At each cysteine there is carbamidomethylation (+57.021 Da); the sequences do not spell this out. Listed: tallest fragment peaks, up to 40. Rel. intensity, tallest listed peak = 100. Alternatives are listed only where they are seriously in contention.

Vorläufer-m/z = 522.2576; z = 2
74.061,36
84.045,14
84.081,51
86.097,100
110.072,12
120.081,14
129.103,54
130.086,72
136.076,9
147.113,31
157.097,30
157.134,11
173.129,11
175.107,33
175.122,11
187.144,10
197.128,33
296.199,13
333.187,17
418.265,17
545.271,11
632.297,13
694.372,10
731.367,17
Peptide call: TTM(ox)FETGIK
Match confidence: fairly confident
Theoretical neutral mass: 1042.5005 Da | Mass error: +0.1 ppm | Matched intensity: 69% | Bond coverage: 3 of 8 | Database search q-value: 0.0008
Peak labels:
74.061,36 = a1
84.045,14 = immonium E-H2O
84.081,51 = immonium K-NH3
86.097,100 = immonium L/I
110.072,12 = ?
120.081,14 = immonium F
129.103,54 = y1-H2O
130.086,72 = y1-NH3
136.076,9 = ?
147.113,31 = y1
157.097,30 = ?
157.134,11 = ?
173.129,11 = ?
175.107,33 = a2
175.122,11 = ?
187.144,10 = ?
197.128,33 = ?
296.199,13 = ?
333.187,17 = ?
418.265,17 = y4
545.271,11 = ?
632.297,13 = ?
694.372,10 = y6
731.367,17 = ?
Further peaks fit a co-eluting peptide: LTVVSPDTGR/2 at m/z 522.79, with y3 = 333.187, y5 = 545.271, y6 = 632.297, y7 = 731.367

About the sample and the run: Taxonomy: Microbacterium sp. LEw-1055. The sample: strain: Viu22. Digest: trypsin. Acquisition was done on Q Exactive HF.